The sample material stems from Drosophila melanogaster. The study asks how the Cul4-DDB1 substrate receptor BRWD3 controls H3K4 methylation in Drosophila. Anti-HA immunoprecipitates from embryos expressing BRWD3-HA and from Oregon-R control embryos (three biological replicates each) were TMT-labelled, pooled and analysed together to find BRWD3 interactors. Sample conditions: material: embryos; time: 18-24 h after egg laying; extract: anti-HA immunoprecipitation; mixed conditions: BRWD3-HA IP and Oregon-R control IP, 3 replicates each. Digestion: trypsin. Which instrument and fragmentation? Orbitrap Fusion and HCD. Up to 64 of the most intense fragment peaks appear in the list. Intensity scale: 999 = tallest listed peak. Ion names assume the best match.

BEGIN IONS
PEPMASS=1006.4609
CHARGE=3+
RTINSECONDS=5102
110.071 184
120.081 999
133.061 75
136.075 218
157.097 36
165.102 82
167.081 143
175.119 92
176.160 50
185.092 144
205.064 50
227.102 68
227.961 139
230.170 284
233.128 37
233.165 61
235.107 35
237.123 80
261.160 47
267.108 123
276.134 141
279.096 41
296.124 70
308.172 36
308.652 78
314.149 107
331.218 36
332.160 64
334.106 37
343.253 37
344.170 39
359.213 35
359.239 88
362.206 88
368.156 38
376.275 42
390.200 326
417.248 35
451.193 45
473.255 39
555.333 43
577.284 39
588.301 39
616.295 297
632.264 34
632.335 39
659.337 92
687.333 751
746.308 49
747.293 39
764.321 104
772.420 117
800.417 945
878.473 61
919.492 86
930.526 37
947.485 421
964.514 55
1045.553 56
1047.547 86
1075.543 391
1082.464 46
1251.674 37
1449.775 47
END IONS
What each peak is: y1 +N = 133.061, y2 +Y = 296.124, y6 = 764.321, b1 +[TMT6plex]-C[Carbamidomethyl] = 390.200, b3 +PE = 616.295, b4 +A = 687.333, b5 +L = 800.417, b6 +F = 947.485, b7 +Q = 1075.543, y2-NH3 = 279.096, y6-H2O = 746.308, y6-NH3 = 747.293, a1 = 362.206, a3 = 588.301, a4 = 659.337, a5 = 772.420, a6 = 919.492, a7 = 1047.547, internal-PS-CO = 157.097, internal-PS-H2O = 167.081, internal-PS = 185.092, internal-GM[Oxidation] = 205.064, internal-PE = 227.102, internal-LF-CO = 233.165, internal-SF = 235.107, internal-LF = 261.160, internal-HE = 267.108, internal-FQ = 276.134, internal-GIH = 308.172, internal-PSF-H2O = 314.149, internal-PSF = 332.160, internal-GM[Oxidation]E = 334.106, internal-HET = 368.156, immonium H = 110.071, immonium F = 120.081, immonium Y = 136.075, intact tag = 230.170
Best candidate: [TMT6plex]-C[Carbamidomethyl]PEALFQPSFLGM[Oxidation]EAC[Carbamidomethyl]GIHETTYN
Confidence: fairly confident, 85%
Could also be: anything else [doubtful, 15%]
PTMs: a TMT 6/10/11-plex tag on the N-terminus, carbamidomethylation on C1, oxidation on M13 and carbamidomethylation on C16 | Chemical formula: C129[13C]4H198N31[15N]O42S3 | Calculated monoisotopic mass: 3016.3608 Da | Mass error: +0.0 ppm | Cleavages seen: 9 of 23 | From protein: Actin-5C (Act5C, P10987) | Specificity: one end was not made by the enzyme | Order taken from the database: P2-E3, P8-I18, H19-T22